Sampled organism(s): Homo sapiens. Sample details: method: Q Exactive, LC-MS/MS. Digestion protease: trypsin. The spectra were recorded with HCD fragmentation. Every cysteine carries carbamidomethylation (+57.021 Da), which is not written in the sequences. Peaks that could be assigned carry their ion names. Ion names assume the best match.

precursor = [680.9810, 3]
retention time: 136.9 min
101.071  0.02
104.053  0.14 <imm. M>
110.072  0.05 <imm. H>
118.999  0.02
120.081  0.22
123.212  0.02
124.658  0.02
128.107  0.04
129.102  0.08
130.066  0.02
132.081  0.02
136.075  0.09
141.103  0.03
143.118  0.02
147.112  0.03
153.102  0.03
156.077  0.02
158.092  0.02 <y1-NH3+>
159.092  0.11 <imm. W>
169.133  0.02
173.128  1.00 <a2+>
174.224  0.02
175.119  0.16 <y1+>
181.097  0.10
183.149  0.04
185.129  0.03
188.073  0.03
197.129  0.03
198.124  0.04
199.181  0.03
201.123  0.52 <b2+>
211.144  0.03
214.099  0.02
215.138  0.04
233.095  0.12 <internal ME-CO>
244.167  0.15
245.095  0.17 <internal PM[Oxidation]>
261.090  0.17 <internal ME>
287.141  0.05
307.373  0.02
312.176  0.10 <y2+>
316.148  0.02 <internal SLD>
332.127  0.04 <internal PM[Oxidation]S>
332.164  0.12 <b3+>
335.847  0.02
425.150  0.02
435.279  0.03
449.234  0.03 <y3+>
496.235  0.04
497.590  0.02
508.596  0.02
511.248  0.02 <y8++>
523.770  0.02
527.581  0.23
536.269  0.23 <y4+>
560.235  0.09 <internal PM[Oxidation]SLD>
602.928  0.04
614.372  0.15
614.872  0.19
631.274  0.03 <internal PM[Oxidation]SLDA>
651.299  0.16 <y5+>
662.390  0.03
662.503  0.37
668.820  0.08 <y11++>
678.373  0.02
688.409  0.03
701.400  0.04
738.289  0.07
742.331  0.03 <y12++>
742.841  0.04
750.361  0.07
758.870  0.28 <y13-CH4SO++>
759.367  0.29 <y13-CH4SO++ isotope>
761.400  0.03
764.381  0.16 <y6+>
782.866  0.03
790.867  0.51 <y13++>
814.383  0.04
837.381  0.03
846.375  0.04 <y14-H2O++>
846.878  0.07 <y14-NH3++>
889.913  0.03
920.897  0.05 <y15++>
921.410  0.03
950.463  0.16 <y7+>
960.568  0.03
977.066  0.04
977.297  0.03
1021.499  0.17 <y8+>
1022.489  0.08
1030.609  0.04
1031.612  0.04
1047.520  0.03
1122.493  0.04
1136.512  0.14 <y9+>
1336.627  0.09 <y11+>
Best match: SIMEPM[Oxidation]SLDAWLDSHHR [firm, 99%]
PTMs: oxidation on M6; Mass error: +0.9 ppm; Share of listed intensity explained: 62%; Bonds covered: 14 of 16